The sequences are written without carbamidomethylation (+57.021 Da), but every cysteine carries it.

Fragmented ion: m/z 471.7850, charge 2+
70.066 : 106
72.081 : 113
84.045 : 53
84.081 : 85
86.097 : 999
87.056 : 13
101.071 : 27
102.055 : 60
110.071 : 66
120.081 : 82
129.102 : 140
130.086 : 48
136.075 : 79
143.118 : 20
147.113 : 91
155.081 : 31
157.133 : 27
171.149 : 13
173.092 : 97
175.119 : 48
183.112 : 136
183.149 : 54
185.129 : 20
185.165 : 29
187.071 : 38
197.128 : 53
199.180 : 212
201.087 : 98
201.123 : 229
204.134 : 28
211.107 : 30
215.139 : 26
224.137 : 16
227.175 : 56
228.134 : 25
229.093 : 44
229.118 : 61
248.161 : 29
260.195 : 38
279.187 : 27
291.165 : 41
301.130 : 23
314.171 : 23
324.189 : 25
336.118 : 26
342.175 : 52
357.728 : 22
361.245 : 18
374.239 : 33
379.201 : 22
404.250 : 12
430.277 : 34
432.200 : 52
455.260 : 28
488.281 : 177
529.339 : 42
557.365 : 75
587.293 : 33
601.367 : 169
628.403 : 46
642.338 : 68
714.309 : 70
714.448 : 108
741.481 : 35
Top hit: EVLLNNIK [secure, 99%]
PTMs: none; Chemical formula: C42H75N11O13; Precursor error: +0.9 ppm; Matched intensity: 62%; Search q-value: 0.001; Protein match: Eukaryotic translation initiation factor 2 subunit 1 (100119627, A0A7M7G423); Location: 173-180; Precursor neutral mass: 941.555 Da
Peak assignments: 86.097 = immonium L/I; 201.123 = a2; 199.180 = int LL-CO; 488.281 = y4; 601.367 = y5; 129.102 = y1-H2O; 72.081 = immonium V; 714.448 = y6; 147.113 = y1; 84.081 = immonium K-NH3; 229.118 = b2; 102.055 = a1; 227.175 = int LL; 84.045 = immonium E-H2O; 342.175 = int LNN; 130.086 = y1-NH3; 229.093 = int NN; 260.195 = y2; 374.239 = y3; 211.107 = b2-H2O; 455.260 = int LLNN; 228.134 = int LN; 324.189 = b3-H2O; 357.728 = y6(2+); 87.056 = immonium N

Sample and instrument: Taxonomy: Nasonia vitripennis. Proteins were cut into peptides with trypsin. These spectra were measured on Q Exactive HF.